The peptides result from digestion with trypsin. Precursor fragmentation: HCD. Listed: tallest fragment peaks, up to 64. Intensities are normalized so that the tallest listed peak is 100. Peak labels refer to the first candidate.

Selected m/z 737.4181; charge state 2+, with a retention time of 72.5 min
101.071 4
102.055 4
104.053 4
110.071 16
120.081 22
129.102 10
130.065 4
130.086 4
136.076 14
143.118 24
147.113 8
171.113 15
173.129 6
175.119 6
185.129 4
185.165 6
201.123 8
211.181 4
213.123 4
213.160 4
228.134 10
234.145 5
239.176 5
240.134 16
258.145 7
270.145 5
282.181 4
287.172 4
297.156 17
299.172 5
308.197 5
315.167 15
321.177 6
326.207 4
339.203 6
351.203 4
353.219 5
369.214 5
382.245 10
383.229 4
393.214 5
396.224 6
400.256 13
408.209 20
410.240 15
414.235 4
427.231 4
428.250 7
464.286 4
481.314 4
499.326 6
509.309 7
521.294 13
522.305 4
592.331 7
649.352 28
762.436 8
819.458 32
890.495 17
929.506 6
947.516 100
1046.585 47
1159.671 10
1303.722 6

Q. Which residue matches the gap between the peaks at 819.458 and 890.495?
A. Observed 71.037, residue mass 71.037, matched to alanine (A).

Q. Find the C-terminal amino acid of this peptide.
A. K = lysine.

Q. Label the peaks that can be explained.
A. y1 = 147.11, y2 = 234.15, y3 = 321.18, y4 = 408.21, y5 = 521.29, y6 = 592.33, y7 = 649.35, y8 = 762.44, y9 = 819.46, y10 = 890.50, y11 = 947.52, y12 = 1046.59, y13 = 1159.67, y15 = 1303.72, b2 = 171.11, b3 = 228.13, b4 = 315.17, b5 = 428.25, y1-H2O = 129.10, y1-NH3 = 130.09, y11-H2O = 929.51, b4-H2O = 297.16, b6-H2O = 509.31, a2 = 143.12, a4 = 287.17, a5 = 400.26, int(SL-CO) = 173.13, int(AL) = 185.13, int(LV-CO) = 185.17, int(SL) = 201.12, int(LV) = 213.16, int(LGS-H2O) = 240.13, int(LGS) = 258.15, int(GAGI) = 299.17

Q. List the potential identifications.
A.
1) GLGSLVGAGIGALSSSK (prob. 99%)

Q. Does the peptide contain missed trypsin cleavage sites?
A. Count: 0.

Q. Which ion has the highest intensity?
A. The ion y11 accounts for m/z 947.516: the last 11 residues (GAGIGALSSSK), charge 1+.

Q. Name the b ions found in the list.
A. b2, b3, b4 and b5.